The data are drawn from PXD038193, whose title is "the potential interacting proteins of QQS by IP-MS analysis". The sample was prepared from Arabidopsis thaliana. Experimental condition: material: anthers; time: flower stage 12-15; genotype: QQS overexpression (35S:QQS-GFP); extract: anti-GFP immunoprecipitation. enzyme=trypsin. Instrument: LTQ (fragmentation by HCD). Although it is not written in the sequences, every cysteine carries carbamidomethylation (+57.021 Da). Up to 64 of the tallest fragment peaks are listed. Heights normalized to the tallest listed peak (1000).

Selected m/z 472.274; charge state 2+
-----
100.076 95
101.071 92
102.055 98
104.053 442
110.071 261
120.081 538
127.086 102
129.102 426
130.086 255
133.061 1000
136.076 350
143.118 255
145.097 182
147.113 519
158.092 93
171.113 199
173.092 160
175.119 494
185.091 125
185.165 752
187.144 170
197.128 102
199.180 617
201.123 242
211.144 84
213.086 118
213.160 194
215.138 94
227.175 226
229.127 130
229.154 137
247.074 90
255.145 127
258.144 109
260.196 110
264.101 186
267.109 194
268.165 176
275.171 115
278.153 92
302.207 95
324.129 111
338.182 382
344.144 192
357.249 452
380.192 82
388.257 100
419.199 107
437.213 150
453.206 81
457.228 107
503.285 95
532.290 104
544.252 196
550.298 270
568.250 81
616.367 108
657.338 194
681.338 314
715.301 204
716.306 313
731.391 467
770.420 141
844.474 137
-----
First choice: VLDIDLQK, 95%
Modified residues: none; Bond coverage: 7 of 7; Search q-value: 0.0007; Precursor neutral mass: 942.533 Da; Residues whose order the peaks leave open: none
Labelled peaks: 101.071 immonium Q, 129.102 y1-18, 130.086 y1-17, 147.113 y1, 185.165 a2, 213.160 b2, 258.144 y2-17, 275.171 y2, 344.144 int(DID), 388.257 y3, 457.228 int(LDID), 503.285 y4, 616.367 y5, 731.391 y6, 844.474 y7